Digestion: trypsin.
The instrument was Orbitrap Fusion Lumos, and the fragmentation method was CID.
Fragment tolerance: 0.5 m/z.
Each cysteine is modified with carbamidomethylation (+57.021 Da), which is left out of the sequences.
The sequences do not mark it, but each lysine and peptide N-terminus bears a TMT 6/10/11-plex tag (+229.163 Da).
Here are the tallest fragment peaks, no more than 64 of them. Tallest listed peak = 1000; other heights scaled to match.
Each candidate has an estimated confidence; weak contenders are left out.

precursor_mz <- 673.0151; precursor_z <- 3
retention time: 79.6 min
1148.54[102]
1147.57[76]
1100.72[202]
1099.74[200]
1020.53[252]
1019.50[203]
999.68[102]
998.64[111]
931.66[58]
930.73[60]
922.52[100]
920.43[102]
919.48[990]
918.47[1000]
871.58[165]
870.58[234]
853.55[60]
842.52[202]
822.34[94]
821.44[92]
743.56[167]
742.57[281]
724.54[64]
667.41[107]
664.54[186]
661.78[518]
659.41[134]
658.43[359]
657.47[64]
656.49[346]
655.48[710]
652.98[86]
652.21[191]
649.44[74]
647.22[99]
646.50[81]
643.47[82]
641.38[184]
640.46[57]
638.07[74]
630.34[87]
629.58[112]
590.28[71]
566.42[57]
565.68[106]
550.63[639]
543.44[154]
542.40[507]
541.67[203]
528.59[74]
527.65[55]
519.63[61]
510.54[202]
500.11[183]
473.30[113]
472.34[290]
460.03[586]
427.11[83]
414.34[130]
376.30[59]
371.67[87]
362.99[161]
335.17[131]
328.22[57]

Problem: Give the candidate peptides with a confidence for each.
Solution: AIQISQQTPYWHCR (prob. 0.99)

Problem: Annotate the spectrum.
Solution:
335.17	y(2)
472.34	y(3)
658.43	y(4)
821.44	y(5)
918.47	y(6)
460.03	y(6) 2+
1019.50	y(7)
510.54	y(7) 2+
1147.57	y(8)
414.34	b(2)
542.40	b(3)
655.48	b(4)
742.57	b(5)
870.58	b(6)
998.64	b(7)
500.11	b(7) 2+
1099.74	b(8)
550.63	b(8) 2+
724.54	b(5)-H2O
853.55	b(6)-NH3
667.41	prec-H2O 3+
473.30	y(3) M+1
543.44	b(3) M+1
656.49	b(4) M+1
659.41	y(4) M+1
743.56	b(5) M+1
871.58	b(6) M+1

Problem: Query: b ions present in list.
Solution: b2, b3, b4, b5, b6, b7 and b8.

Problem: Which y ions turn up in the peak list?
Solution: y2, y3, y4, y5, y6, y7 and y8.